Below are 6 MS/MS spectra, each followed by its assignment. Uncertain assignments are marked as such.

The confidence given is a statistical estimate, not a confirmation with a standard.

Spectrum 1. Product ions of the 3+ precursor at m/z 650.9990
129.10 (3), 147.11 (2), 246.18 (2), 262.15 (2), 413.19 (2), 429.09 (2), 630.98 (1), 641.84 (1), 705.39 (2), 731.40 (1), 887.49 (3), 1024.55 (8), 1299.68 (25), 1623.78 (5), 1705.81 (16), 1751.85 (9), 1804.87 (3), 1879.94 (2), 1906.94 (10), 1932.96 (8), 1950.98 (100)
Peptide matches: {"AKQTLENERGELANEVK and a sodium ion in place of a proton (+21.982 Da), position not fixed by the fragments": 0.40, "something else": 0.60}
Precursor neutral mass: 1949.975 Da
Explained peaks: y(1) (147.11), y(2) (246.18), y(14) (1623.78), y(15) (1751.85), y(16) (1879.94), b(15) (1705.81), b(16) (1804.87), y(1)-H2O (129.10), precursor (1950.98)

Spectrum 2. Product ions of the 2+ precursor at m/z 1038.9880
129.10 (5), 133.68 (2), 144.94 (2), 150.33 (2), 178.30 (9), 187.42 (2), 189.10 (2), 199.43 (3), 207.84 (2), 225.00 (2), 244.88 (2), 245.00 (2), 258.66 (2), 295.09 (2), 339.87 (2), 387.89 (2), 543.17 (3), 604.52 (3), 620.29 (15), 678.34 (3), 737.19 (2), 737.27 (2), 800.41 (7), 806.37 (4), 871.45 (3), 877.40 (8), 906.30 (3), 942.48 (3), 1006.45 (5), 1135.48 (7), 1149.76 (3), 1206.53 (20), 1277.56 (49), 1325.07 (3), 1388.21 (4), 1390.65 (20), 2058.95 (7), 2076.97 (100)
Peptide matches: {"AKTEEQIAAEEAWNETEK": 0.90}
Error: -1.6 ppm | Intensity explained: 77% | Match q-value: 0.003 | Precursor neutral mass: 2075.961 Da
Explained peaks: y(5) (620.29), y(6) (806.37), y(7) (877.40), y(8) (1006.45), y(9) (1135.48), y(10) (1206.53), y(11) (1277.56), y(12) (1390.65), b(7) (800.41), b(8) (871.45), b(9) (942.48), y(1)-H2O (129.10), precursor (2076.97)

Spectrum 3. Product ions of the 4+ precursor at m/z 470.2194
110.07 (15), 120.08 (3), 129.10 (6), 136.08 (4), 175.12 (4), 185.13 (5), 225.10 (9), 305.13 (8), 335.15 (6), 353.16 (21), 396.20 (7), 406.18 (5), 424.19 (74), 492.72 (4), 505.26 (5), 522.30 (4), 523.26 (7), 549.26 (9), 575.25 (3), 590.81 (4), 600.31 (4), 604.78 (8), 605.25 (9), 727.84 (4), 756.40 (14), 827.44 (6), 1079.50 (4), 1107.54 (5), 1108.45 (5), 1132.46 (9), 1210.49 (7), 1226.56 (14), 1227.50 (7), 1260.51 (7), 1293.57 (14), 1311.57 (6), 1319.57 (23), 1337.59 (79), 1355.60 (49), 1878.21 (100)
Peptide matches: not identified
Precursor neutral mass: 1876.848 Da

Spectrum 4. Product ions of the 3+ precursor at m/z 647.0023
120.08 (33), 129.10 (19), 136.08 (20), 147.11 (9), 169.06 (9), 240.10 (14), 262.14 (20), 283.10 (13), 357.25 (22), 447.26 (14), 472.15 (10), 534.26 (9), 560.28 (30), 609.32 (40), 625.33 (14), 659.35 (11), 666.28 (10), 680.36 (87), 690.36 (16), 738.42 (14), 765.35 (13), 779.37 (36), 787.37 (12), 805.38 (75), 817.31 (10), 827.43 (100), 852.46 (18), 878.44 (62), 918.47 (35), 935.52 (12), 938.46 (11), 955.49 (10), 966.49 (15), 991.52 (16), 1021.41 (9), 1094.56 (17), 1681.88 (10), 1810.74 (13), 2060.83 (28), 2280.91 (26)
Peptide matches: {"EQIK(+57.02)SLNNQFASFIDK": 0.30, "something else": 0.70}
Precursor neutral mass: 1937.985 Da
Explained peaks: y(1) (147.11), y(2) (262.14), y(5) (609.32), y(6) (680.36), y(7) (827.43), y(8) (955.49), y(14) (1681.88), y(1)-H2O (129.10), y(8)-NH3 (938.46), b(2)-H2O (240.10), b(5)-H2O (625.33), b(6)-H2O (738.42), b(7)-H2O (852.46), b(8)-H2O (966.49), b(9)-H2O (1094.56), imm. F (120.08)

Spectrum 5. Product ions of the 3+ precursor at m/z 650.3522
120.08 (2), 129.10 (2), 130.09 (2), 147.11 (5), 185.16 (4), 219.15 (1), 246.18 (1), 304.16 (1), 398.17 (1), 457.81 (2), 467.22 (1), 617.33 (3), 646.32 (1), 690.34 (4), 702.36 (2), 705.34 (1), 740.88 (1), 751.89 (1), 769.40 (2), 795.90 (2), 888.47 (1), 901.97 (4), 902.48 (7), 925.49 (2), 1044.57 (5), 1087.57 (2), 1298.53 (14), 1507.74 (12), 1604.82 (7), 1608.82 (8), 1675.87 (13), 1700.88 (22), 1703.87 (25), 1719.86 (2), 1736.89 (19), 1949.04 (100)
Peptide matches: {"VLQALGSEPIQYAVPVVK with a calcium ion in place of two protons (+37.947 Da) (unlocalised)": 0.40, "something else": 0.60}
Precursor neutral mass: 1948.035 Da
Explained peaks: y(1) (147.11), y(2) (246.18), y(14)(2+) (769.40), y(15) (1608.82), y(16) (1736.89), y(17)(2+) (925.49), y(17)(3+) (617.33), b(14) (1507.74), b(16) (1703.87), y(1)-H2O (129.10), y(1)-NH3 (130.09), y(16)-NH3 (1719.86), a(2) (185.16), a(16) (1675.87), precursor (1949.04)

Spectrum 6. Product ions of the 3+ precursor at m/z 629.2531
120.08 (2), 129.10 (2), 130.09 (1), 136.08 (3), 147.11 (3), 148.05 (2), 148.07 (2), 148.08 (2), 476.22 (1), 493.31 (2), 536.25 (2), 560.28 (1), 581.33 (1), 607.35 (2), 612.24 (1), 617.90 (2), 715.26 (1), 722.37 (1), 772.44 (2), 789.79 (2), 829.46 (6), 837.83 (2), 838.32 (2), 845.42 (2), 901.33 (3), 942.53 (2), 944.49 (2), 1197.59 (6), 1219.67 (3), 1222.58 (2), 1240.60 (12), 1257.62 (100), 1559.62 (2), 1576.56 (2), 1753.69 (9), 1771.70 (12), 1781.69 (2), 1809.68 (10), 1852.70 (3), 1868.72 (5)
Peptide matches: {"NPDDITQEEYGEFYK, carrying a calcium ion in place of two protons (+37.947 Da) at an undetermined site": 0.40, "something else": 0.60}
Precursor neutral mass: 1884.737 Da
Explained peaks: y(1) (147.11), y(12) (1559.62), y(13)(2+) (837.83), y(14) (1771.70), b(13) (1576.56), y(1)-H2O (129.10), y(1)-NH3 (130.09), y(14)-H2O (1753.69), imm. F (120.08), imm. Y (136.08)

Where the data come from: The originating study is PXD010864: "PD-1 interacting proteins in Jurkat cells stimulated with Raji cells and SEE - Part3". In terms of species, the sample is from Homo sapiens. The digestion used trypsin. Acquisition was done on Orbitrap Fusion Lumos. The peak lists were processed by MaxQuant, which moves fragments of known charge to their 1+ m/z.